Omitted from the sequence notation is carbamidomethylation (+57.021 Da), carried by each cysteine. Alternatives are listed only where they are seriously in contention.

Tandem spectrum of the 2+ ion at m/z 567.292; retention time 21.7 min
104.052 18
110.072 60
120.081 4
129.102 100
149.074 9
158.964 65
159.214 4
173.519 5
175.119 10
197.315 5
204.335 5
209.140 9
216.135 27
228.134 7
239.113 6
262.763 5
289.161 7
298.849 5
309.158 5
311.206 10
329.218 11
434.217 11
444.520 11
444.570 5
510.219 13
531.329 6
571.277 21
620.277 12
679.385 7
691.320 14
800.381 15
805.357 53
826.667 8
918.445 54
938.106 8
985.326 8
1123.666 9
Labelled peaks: 175.119 -> y1 | 289.161 -> y2 | 620.277 -> y5 | 691.320 -> y6 | 805.357 -> y7 | 918.445 -> y8 | 216.135 -> b2 | 329.218 -> b3 | 311.206 -> b3-H2O | 104.052 -> imm M
Best candidate: SKLNAAMENR 0.99
Chemical formula: C45H80N16O16S; Share of listed intensity explained: 34%; Backbone bonds with an ion: 6 of 9; Stretches of unproven order: S1-K2, A6-E8

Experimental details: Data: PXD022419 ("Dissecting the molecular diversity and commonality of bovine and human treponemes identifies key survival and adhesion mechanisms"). Recorded for this sample: material: cell pellet. The enzyme used for digestion was trypsin. Measured on Q Exactive.